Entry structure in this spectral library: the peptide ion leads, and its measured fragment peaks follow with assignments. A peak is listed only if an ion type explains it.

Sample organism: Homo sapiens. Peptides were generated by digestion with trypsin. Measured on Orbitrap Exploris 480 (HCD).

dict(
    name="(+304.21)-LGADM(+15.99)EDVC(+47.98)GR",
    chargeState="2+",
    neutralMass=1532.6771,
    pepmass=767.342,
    peak_list=[(232.140, 1.000, "y2"), (175.119, 0.396, "y1"), (383.134, 0.191, "y3"), (988.489, 0.182, "b7-CH4SO"), (1052.487, 0.158, "b7"), (661.383, 0.114, "b4"), (1151.556, 0.109, "b8"), (418.298, 0.104, "b1"), (1087.558, 0.088, "b8-CH4SO"), (546.356, 0.046, "b3"), (390.303, 0.037, "a1"), (305.214, 0.033, "tag ion"), (475.319, 0.032, "b2"), (158.092, 0.030, "y1-NH3"), (873.461, 0.029, "b6-CH4SO"), (215.114, 0.028, "y2-NH3"), (1123.563, 0.027, "a8"), (808.417, 0.020, "b5"), (937.460, 0.018, "b6"), (112.087, 0.018, "Imm-R-NH3"), (744.420, 0.018, "b5-CH4SO"), (633.388, 0.016, "a4"), (482.203, 0.014, "y4"), (518.362, 0.014, "a3"), (1034.474, 0.013, "b7-H2O"), (214.130, 0.011, "y2-H2O")]
)
Probability: 0.90

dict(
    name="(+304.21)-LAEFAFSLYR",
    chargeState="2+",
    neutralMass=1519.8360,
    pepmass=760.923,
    peak_list=[(120.080, 1.000, "Imm-F"), (175.119, 0.968, "y1"), (836.481, 0.722, "b5"), (903.469, 0.718, "y7"), (1103.550, 0.711, "y9"), (418.297, 0.593, "b1"), (765.444, 0.521, "b4"), (618.377, 0.513, "b3"), (136.075, 0.477, "Imm-Y"), (305.214, 0.401, "tag ion"), (321.155, 0.339, "y2-NH3"), (390.303, 0.323, "a1"), (1032.511, 0.263, "y8"), (489.335, 0.247, "b2"), (1070.581, 0.225, "b7"), (1052.570, 0.217, "b7-H2O"), (983.550, 0.214, "b6"), (158.092, 0.194, "y1-NH3"), (538.297, 0.173, "y4"), (756.401, 0.161, "y6"), (338.181, 0.143, "y2"), (685.365, 0.132, "y5"), (348.154, 0.107, "int(AEF)"), (751.920, 0.106, "precursor-H2O^2+"), (451.265, 0.105, "y3"), (737.450, 0.105, "a4"), (419.192, 0.088, "int(AEFA)"), (112.087, 0.084, "Imm-R-NH3"), (1165.661, 0.081, "b8-H2O"), (590.383, 0.076, "a3")]
)
Probability: 0.99

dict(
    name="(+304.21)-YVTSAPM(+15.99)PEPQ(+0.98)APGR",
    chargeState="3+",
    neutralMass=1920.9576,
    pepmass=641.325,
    peak_list=[(852.419, 1.000, "y8"), (626.324, 0.772, "y6"), (245.095, 0.538, "int(PM(+15.99))"), (826.461, 0.407, "b5"), (468.277, 0.304, "b1"), (755.424, 0.299, "b4"), (175.119, 0.268, "y1"), (737.413, 0.230, "b4-H2O"), (567.345, 0.192, "b2"), (400.229, 0.177, "y4"), (808.451, 0.175, "b5-H2O"), (227.102, 0.163, "int(PE)"), (305.214, 0.157, "tag ion"), (199.107, 0.151, "int(PE-CO)"), (668.393, 0.142, "b3"), (312.166, 0.119, "y3-NH3"), (329.192, 0.109, "y3"), (1032.509, 0.103, "y10-CH4SO"), (798.466, 0.102, "a5"), (440.282, 0.079, "a1"), (313.666, 0.078, "y6^2+"), (298.139, 0.075, "int(PQ(+0.98)A)"), (217.100, 0.070, "int(PM(+15.99)-CO)"), (650.381, 0.069, "b3-H2O"), (158.092, 0.050, "y1-NH3"), (727.429, 0.048, "a4"), (609.299, 0.048, "y6-NH3"), (935.451, 0.042, "y9-CH4SO"), (155.081, 0.040, "int(PG)"), (619.992, 0.040, "precursor-CH4SO^3+"), (999.453, 0.038, "y9")]
)
Probability: 0.95

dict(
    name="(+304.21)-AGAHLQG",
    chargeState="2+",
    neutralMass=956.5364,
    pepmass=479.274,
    peak_list=[(110.071, 1.000, "Imm-H"), (504.309, 0.920, "b3"), (321.187, 0.485, "b4^2+"), (641.368, 0.237, "b4"), (613.373, 0.128, "a4"), (476.314, 0.125, "a3"), (187.071, 0.107, "y2-NH3"), (186.087, 0.103, "y2-H2O"), (433.272, 0.102, "b2"), (204.097, 0.060, "y2"), (242.149, 0.053, "int(LQ)"), (377.729, 0.047, "b5^2+"), (251.150, 0.044, "int(HL)"), (305.214, 0.038, "tag ion"), (376.251, 0.038, "b1"), (454.240, 0.029, "y4"), (223.155, 0.028, "int(HL-CO)"), (754.451, 0.021, "b5"), (726.457, 0.019, "a5"), (441.759, 0.015, "b6^2+"), (379.208, 0.015, "int(HLQ)"), (317.182, 0.013, "y3"), (300.155, 0.013, "y3-NH3"), (266.124, 0.013, "int(GAH)")]
)
Probability: 0.99

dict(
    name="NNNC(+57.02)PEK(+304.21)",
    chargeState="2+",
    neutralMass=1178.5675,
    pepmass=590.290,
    peak_list=[(677.414, 1.000, "y3"), (451.319, 0.375, "y1"), (229.093, 0.363, "b2"), (343.135, 0.208, "b3"), (326.109, 0.200, "b3-NH3"), (580.361, 0.199, "y2"), (212.066, 0.194, "b2-NH3"), (562.349, 0.115, "y2-H2O"), (837.443, 0.106, "y4"), (305.214, 0.077, "tag ion"), (275.080, 0.076, "int(NC(+57.02))"), (503.165, 0.045, "b4"), (211.082, 0.040, "b2-H2O"), (659.404, 0.038, "y3-H2O"), (486.139, 0.037, "b4-NH3"), (247.085, 0.032, "int(NC(+57.02)-CO)"), (325.125, 0.030, "b3-H2O"), (419.226, 0.029, "y4^2+"), (227.102, 0.029, "int(PE)"), (199.107, 0.028, "int(PE-CO)"), (201.098, 0.025, "a2"), (951.484, 0.024, "y5"), (389.123, 0.019, "int(NNC(+57.02))"), (934.460, 0.019, "y5-NH3"), (410.220, 0.015, "y4-H2O^2+")]
)
Probability: 0.99

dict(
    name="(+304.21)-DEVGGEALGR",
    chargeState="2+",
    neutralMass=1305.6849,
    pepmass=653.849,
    peak_list=[(887.457, 1.000, "y9"), (175.119, 0.491, "y1"), (416.261, 0.392, "y4"), (758.414, 0.377, "y8"), (962.474, 0.314, "b7"), (891.437, 0.297, "b6"), (420.241, 0.245, "b1"), (549.284, 0.220, "b2"), (659.346, 0.210, "y7"), (762.394, 0.200, "b5"), (648.351, 0.184, "b3"), (158.092, 0.154, "y1-NH3"), (215.114, 0.122, "y2-NH3"), (305.214, 0.111, "tag ion"), (705.373, 0.110, "b4"), (232.139, 0.091, "y2"), (863.442, 0.069, "a6"), (112.087, 0.066, "Imm-R-NH3"), (244.092, 0.061, "int(GGE)"), (328.197, 0.061, "y3-NH3"), (644.842, 0.057, "precursor-H2O^2+"), (869.447, 0.056, "y9-H2O"), (620.356, 0.050, "a3"), (602.324, 0.049, "y6"), (315.130, 0.041, "int(GGEA)"), (521.289, 0.041, "a2"), (345.224, 0.039, "y3"), (157.108, 0.037, "y1-H2O"), (545.302, 0.035, "y5"), (630.343, 0.035, "b3-H2O")]
)
Probability: 0.99